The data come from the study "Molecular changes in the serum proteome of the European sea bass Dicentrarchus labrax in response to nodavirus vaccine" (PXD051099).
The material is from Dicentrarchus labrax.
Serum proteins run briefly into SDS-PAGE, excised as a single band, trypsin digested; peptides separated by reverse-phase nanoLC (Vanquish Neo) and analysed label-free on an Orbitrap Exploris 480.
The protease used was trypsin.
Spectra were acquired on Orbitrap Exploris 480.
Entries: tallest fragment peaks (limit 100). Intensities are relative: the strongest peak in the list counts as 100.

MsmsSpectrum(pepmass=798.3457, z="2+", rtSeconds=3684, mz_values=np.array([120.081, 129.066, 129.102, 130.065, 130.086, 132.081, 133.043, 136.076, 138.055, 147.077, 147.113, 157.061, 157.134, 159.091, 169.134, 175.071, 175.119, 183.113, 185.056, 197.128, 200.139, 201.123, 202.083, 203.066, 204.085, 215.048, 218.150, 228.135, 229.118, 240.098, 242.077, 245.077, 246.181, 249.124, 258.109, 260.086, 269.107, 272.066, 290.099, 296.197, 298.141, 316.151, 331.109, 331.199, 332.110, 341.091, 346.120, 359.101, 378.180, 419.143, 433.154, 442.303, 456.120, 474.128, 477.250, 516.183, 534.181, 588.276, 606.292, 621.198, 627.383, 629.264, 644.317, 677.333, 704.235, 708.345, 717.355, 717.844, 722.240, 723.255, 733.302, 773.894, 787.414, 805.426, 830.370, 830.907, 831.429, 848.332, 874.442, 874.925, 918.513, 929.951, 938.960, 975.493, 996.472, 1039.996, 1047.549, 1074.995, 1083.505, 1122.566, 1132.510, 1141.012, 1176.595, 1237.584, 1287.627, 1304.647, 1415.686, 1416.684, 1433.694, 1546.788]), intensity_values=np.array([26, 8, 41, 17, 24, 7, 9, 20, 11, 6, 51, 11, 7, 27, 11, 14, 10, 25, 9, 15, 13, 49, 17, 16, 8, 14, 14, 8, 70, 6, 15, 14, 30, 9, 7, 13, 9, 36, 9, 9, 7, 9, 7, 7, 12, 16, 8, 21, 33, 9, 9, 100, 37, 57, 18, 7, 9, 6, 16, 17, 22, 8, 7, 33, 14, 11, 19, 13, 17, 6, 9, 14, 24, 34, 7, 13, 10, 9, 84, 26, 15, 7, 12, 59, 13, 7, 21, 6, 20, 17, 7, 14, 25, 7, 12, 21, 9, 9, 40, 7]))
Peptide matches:
- C[+39.9949]AGSDFTSC[+57.0215]GQPVVK (75%)
Interpreted peaks: 120.081 (imm. F); 129.102 (y(1)-H2O); 130.086 (y(1)-NH3); 133.043 (imm. C(cam)); 147.113 (y(1)); 215.048 (b(2)); 242.077 (int GSD-H2O); 246.181 (y(2)); 260.086 (int GSD); 272.066 (b(3)); 296.197 (int PVV); 331.109 (a(4)); 341.091 (b(4)-H2O); 346.120 (int C[+57.0215]GQ); 359.101 (b(4)); 442.303 (y(4)); 456.120 (b(5)-H2O); 474.128 (b(5)); 621.198 (b(6)); 627.383 (y(6)); 704.235 (b(7)-H2O); 717.844 (y(14)-H2O++); 722.240 (b(7)); 787.414 (y(7)); 874.442 (y(8)); 975.493 (y(9)); 1122.566 (y(10)); 1237.584 (y(11))